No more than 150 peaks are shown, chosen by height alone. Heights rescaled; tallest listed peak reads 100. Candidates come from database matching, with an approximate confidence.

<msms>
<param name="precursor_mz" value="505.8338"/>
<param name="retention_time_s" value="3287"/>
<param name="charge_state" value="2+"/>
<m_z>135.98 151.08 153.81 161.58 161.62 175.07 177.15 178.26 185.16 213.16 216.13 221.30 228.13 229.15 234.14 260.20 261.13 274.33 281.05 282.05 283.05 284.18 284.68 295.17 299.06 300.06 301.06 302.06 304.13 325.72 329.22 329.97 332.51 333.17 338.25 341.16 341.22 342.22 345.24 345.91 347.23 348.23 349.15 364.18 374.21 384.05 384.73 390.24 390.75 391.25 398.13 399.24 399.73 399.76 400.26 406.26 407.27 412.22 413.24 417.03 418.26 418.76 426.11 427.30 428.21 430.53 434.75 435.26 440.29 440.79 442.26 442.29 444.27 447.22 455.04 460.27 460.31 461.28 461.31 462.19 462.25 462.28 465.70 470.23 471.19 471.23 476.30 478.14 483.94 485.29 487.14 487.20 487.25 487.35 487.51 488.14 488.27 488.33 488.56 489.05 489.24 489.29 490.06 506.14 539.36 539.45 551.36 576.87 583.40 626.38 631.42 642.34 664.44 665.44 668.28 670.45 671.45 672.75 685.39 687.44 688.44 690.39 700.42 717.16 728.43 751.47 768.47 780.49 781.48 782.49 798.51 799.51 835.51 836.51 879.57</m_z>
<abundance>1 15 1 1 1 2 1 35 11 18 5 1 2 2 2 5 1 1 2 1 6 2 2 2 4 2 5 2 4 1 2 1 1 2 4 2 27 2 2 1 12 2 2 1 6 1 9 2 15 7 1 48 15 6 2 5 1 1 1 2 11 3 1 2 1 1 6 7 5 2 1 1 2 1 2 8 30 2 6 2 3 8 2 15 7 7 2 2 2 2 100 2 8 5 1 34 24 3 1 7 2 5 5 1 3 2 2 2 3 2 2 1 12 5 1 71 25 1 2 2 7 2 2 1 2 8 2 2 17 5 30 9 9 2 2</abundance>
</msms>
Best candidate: IVQPIISKL
Probability correct: 0.99
Not ruled out: none found
Modifications: none; Elemental formula: C48H87N11O12; Monoisotopic mass: 1009.6536 Da; Error: -0.5 ppm; Intensity explained: 34%
Identified fragments:
- y6, 670.45
- y7, 798.51
- b3, 341.22
- y6 isotope, 671.45
- b2, 213.16
- y7-NH3, 781.48
- y7-H2O 2+, 390.75
- y3, 347.23
- b6, 664.44
- a2, 185.16
- y7 isotope, 799.51
- b7, 751.47
- y7-H2O 2+ isotope, 391.25
- y7 2+, 399.76
- y2, 260.20
- y7-NH3 isotope, 782.49
- b6 isotope, 665.44
- b8 2+, 440.29
- internal PIISK, 539.36
- y3-H2O, 329.22
- y7-H2O, 780.49
- b8, 879.57
- b3 isotope, 342.22
- y3 isotope, 348.23
- b5, 551.36
- y7 2+ isotope, 400.26
- b8 2+ isotope, 440.79

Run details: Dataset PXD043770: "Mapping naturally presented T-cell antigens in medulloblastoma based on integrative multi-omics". The sample was taken from Homo sapiens. The sample: material: brain tumor tissue; clinical group: medulloblastoma; extract: HLA class I immunoprecipitation (W6/32). Was there a digestion step? No, the peptides were measured without protease treatment. The mass spectrometer used was Orbitrap Fusion Lumos, with CID as the fragmentation method.